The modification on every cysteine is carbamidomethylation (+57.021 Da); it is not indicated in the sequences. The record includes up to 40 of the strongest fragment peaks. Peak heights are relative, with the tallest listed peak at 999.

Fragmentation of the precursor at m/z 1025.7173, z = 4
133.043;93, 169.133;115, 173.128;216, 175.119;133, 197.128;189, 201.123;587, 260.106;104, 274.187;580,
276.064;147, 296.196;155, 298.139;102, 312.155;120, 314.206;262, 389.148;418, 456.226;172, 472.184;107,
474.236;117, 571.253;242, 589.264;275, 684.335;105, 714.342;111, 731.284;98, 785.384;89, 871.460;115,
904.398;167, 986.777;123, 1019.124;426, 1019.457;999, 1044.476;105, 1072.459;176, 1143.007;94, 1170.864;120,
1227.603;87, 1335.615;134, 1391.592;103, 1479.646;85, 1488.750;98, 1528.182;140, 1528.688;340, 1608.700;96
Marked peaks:
175.119 → y1 +R
274.187 → y2 +V
871.460 → y7
1227.603 → y10 +PVC
1479.646 → y25^2+
986.777 → y25^3+
1528.182 → y26^2+ +P
1019.124 → y26^3+
1072.459 → y27^3+ +C
1170.864 → y30^3+ +PVV
201.123 → b2 +TV
314.206 → b3 +I
474.236 → b4 +C
589.264 → b5 +D
785.384 → b7 +PV
1044.476 → b9 +VC
296.196 → b3-H2O
456.226 → b4-H2O
571.253 → b5-H2O
173.128 → a2
169.133 → internal PV-CO
197.128 → internal PV
260.106 → internal VC
276.064 → internal CD
312.155 → internal DPV
389.148 → internal ICD
472.184 → internal CDPV
133.043 → C(cam) immonium
1019.457 → y26^3+ isotope
1528.688 → y26^2+ isotope
ID: TVICDPVVCPPPSCPHPVQAPDQCCPVCPEKQDVR picked at isotope +1 (prob. 90%)
Chemical formula: C171H272N50O55S6 | Monoisotopic mass: 4097.8348 Da | Share of listed intensity explained: 86% | Protein match: Chordin (CHRD, Q9H2X0) | Position in protein: 735-769 | Order taken from the database: T1-V2, P6-V7, P11-C25, P26-C28, P29-D33

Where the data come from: Sample species: Homo sapiens. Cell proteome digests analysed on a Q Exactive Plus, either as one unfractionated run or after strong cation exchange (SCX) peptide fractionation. Recorded for this sample: method: strong cation exchange fractionation; extract: strong cation exchange peptide fraction; fraction: SCX fraction 4. Digestion enzyme: trypsin. Fragmentation method: HCD.